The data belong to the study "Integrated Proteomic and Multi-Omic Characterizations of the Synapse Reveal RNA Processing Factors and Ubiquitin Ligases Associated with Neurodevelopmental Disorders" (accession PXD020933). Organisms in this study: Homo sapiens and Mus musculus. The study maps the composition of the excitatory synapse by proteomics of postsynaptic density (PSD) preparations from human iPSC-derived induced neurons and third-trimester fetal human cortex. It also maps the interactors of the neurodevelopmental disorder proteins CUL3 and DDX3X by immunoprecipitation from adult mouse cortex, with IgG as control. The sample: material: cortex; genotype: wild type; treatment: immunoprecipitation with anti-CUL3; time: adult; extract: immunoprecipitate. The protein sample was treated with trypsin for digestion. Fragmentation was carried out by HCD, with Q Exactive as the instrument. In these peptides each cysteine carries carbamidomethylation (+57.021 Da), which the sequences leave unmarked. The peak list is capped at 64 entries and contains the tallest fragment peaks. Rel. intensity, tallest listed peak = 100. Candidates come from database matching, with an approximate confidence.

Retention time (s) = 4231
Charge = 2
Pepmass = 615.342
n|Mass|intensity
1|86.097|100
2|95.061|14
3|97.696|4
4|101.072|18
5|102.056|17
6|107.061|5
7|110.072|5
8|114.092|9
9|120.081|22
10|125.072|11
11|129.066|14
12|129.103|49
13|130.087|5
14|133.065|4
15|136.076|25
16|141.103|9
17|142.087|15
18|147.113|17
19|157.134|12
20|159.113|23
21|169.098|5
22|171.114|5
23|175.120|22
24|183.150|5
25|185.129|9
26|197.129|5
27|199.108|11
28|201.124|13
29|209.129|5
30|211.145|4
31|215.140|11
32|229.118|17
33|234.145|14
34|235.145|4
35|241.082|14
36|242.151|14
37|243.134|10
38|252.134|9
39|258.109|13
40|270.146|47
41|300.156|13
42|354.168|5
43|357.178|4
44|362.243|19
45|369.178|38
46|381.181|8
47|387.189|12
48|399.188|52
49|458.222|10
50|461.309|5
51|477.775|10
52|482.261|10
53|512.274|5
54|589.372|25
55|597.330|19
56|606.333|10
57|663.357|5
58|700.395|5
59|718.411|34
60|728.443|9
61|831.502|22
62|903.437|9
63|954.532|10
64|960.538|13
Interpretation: [+27.9949]-LQELEGAVKSK (fairly confident, 90%)
Calculated mass: 1228.6663 Da
Intensity explained: 60%
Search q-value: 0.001
Precursor neutral mass: 1228.669 Da
Matched peaks: 86.097 [immonium L/I], 399.188 [b3], 129.103 [y1-H2O], 270.146 [b2], 718.411 [y7], 589.372 [y6], 831.502 [y8], 362.243 [y3], 101.072 [immonium Q], 147.113 [y1], 102.056 [immonium E], 142.087 [b1], 129.066 [internal-GA], 242.151 [a2], 234.145 [y2], 960.538 [y9], 258.109 [internal-QE], 300.156 [internal-LEG], 215.140 [internal-EL-CO], 606.333 [precursor-H2O(2+)], 243.134 [internal-EL], 114.092 [a1], 252.134 [b2-H2O], 381.181 [b3-H2O], 700.395 [y7-H2O], 512.274 [b4], 130.087 [y1-NH3], 461.309 [y4], 171.114 [internal-AV], 357.178 [internal-EGAV]